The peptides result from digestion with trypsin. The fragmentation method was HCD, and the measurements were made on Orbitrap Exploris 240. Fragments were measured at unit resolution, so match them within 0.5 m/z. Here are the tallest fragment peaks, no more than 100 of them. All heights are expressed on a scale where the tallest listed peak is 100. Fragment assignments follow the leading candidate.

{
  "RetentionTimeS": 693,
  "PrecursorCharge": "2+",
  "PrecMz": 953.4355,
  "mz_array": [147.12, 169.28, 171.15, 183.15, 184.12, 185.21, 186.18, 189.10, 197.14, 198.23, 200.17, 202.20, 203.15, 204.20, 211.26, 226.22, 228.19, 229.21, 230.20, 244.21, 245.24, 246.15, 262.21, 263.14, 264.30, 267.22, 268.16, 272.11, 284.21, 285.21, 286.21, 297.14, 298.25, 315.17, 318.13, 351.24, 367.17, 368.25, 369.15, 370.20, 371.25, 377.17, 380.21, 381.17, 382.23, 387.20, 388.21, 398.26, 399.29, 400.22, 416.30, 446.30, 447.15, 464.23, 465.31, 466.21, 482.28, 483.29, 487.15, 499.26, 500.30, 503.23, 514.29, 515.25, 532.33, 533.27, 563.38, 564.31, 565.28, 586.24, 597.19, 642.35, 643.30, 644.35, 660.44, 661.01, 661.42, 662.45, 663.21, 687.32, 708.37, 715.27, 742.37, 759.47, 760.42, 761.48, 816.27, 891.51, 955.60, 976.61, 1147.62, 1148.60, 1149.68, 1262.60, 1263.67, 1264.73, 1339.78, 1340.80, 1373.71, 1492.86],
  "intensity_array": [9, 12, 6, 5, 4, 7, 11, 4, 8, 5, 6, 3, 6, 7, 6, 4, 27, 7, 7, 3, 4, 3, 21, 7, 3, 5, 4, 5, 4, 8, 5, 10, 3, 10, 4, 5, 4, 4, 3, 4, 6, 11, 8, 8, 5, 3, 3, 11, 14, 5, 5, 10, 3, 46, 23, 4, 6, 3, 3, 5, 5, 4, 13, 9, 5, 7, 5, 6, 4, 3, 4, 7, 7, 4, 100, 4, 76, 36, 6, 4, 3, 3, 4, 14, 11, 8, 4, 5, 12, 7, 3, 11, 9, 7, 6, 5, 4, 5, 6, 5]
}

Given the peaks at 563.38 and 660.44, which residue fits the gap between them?
For a gap of 97.06, the match is proline (P), with residue mass 97.05.

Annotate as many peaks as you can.
y1: 147.12
y2: 262.21
y3: 377.17
y4: 464.23
y5: 563.38
y6: 660.44
b2: 228.19
b3: 315.17
b4: 416.30
y2-H2O: 244.21
y2-NH3: 245.24
y4-H2O: 446.30
y6-H2O: 642.35
b2-NH3: 211.26
b3-H2O: 297.14
b4-H2O: 398.26
b4-NH3: 399.29
b5-H2O: 499.26
a2: 200.17
y7 or b7: 759.47
b4-NH3 13C: 400.22

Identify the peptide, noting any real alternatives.
LNSTTQNGDTDVPVSDDK
Estimated confidence: confident